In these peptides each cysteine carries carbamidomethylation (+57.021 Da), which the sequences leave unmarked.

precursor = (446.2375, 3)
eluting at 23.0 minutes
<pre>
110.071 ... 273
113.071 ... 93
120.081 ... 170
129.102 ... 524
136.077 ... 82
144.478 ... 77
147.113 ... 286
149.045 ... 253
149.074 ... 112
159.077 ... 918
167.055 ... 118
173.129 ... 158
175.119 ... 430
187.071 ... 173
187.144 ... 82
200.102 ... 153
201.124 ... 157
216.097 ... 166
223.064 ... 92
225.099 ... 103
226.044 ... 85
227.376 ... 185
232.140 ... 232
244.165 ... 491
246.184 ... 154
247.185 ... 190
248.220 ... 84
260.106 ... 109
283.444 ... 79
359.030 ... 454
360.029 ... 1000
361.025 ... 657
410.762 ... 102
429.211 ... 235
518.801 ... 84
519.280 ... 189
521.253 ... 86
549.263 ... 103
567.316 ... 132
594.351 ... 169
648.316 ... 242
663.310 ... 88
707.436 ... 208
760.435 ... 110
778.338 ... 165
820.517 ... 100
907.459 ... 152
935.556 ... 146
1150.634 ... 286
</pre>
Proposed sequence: DANTDLIGRHPK (99%)
Modifications: none | Matched intensity: 36% | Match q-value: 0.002 | Taxon: Homo sapiens | Precursor neutral mass: 1335.691 Da | Residues whose order the peaks leave open: D1-A2, G8-H10
Ions assigned: 159.08 a2; 129.10 y1-H2O; 244.17 y2; 1150.63 y10; 147.11 y1; 110.07 immonium H; 707.44 y6; 187.07 b2; 594.35 y5; 935.56 y8; 567.32 y10-NH3^2; 410.76 y7^2; 820.52 y7; 518.80 y9^2

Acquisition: Species of origin: Homo sapiens. Protein cleavage by trypsin. Analysis was carried out on Q Exactive HF.